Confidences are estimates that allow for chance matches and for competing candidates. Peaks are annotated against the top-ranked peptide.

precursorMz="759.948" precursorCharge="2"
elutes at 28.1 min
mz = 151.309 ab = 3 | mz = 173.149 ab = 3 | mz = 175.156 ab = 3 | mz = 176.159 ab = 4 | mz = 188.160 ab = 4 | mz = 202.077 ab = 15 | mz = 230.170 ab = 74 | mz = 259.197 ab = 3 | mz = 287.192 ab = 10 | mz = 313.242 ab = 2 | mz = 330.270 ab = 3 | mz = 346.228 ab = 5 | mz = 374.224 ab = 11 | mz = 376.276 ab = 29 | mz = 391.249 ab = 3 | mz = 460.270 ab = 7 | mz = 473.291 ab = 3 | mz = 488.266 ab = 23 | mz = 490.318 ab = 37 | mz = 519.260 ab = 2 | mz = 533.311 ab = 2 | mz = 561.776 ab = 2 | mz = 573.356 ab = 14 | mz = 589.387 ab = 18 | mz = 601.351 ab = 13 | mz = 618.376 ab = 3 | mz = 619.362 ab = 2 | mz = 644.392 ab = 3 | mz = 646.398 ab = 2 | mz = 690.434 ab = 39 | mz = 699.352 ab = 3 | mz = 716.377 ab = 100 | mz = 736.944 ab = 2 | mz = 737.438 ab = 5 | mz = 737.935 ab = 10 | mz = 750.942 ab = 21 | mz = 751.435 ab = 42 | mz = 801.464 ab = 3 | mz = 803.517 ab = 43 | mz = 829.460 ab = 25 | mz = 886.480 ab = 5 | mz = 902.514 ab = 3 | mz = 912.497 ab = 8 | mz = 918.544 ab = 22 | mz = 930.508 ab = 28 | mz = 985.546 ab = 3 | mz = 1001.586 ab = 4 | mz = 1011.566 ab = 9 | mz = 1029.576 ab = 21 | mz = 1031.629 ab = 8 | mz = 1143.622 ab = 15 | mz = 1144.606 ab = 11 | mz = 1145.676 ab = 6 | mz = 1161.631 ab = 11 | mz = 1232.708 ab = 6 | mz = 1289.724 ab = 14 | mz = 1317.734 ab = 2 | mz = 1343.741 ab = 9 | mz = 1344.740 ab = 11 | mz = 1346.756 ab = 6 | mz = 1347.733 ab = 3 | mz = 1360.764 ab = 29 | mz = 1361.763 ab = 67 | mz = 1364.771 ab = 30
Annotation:
mz,ion
230.170,tag ion
259.197,a1
287.192,b1
346.228,a2
374.224,b2
376.276,y1
460.270,a3
473.291,y2-NH3
488.266,b3
490.318,y2
573.356,a4
589.387,y3
601.351,b4
690.434,y4
699.352,b5-NH3
716.377,b5
750.942,prec-H2O++
751.435,prec-NH3++
801.464,a6
803.517,y5
829.460,b6
902.514,a7
912.497,b7-H2O
918.544,y6
930.508,b7
1001.586,a8
1011.566,b8-H2O
1029.576,b8
1031.629,y7
1143.622,b9
1145.676,y8
1232.708,y9
Sequence: [TMT6plex]-GSNLDITVNK[TMT6plex] (very high)
Mods: a TMT 6/10/11-plex tag on the N-terminus and a TMT 6/10/11-plex tag on K10; Chemical formula: C60[13C]8H117N15[15N]2O21; Share of listed intensity explained: 70%; Backbone bonds with an ion: 9 of 9; Order taken from the database: none

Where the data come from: Species: Chryseobacterium sp. P567. Experimental condition: strain: WX1; material: cells; time: 24 h; medium: doxycycline degradation medium. Digested with trypsin. Note that the data were acquired on Orbitrap Exploris 480 with HCD fragmentation.